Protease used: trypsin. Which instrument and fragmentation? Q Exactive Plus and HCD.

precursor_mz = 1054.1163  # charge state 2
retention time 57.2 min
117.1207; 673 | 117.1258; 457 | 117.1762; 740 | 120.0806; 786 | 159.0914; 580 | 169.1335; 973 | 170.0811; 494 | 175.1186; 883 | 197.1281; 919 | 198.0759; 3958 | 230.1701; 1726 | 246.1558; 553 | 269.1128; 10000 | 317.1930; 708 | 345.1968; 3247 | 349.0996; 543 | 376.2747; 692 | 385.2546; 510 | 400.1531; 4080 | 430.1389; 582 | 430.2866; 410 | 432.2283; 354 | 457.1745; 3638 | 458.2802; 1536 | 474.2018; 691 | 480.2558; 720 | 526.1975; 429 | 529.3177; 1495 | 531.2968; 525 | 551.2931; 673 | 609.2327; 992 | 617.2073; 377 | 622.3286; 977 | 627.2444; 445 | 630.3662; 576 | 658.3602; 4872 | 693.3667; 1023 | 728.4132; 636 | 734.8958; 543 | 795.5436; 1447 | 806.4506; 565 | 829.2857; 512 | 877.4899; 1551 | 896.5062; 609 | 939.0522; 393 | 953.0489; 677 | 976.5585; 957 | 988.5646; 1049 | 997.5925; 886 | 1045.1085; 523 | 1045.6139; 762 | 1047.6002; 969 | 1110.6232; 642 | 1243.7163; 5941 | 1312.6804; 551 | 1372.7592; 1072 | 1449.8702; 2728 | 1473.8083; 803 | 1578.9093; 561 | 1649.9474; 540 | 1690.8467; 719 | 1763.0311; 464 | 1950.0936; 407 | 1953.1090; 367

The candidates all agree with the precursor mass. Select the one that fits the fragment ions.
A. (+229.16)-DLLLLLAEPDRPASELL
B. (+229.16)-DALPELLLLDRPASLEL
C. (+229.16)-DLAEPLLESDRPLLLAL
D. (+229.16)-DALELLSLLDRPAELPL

Candidate C. Matched b and y ions by option: 5 for A, 5 for B, 15 for C and 7 for D.

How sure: 99%
Fragment matches: intact tag (230.1701), b1 (345.1968), a2 (430.2866), b2 (458.2802), b3 (529.3177), a4 (630.3662), b4 (658.3602), b11(2+) (734.8958), y7 (795.5436), b14(2+) (896.5062), b15(2+) (953.0489), b16(2+) (988.5646), prec-H2O(2+) (1045.1085), prec-H2O(2+) M+1 (1045.6139), b8 (1110.6232), b10 (1312.6804), y13 (1449.8702), y14 (1578.9093), y15 (1649.9474), y16 (1763.0311)